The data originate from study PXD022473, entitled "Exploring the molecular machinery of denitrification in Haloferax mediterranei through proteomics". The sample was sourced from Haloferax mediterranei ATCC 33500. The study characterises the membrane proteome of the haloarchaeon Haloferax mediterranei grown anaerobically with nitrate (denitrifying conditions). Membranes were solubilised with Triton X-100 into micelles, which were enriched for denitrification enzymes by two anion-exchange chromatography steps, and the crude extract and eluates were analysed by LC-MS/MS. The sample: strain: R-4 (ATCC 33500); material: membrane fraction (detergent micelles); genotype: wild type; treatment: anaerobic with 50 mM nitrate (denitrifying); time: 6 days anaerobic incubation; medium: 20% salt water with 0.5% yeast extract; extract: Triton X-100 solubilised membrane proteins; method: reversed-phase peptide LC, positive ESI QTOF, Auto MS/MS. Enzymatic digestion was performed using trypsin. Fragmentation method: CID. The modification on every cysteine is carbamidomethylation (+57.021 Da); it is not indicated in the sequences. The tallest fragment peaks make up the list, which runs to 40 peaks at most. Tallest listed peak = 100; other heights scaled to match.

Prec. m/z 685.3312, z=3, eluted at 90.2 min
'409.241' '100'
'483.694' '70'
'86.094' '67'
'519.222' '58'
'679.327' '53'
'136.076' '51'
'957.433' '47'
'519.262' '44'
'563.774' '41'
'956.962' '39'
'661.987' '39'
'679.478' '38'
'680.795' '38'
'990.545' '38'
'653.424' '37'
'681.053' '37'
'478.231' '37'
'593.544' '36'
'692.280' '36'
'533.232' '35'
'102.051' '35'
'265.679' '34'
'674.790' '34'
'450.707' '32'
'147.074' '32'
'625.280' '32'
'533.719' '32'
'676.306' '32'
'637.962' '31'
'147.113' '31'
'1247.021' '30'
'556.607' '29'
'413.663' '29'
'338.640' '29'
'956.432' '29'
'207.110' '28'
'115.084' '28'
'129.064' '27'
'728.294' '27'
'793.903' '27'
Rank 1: AAEDLADIEVPEYAQIIR with a calcium ion in place of two protons (+37.947 Da) (unlocalised) - unlikely, 30%
Observed mass: 2052.972 Da
Fragment ions: 86.094 [imm(L/I)], 136.076 [imm(Y)], 679.327 [precursor-H2O+++]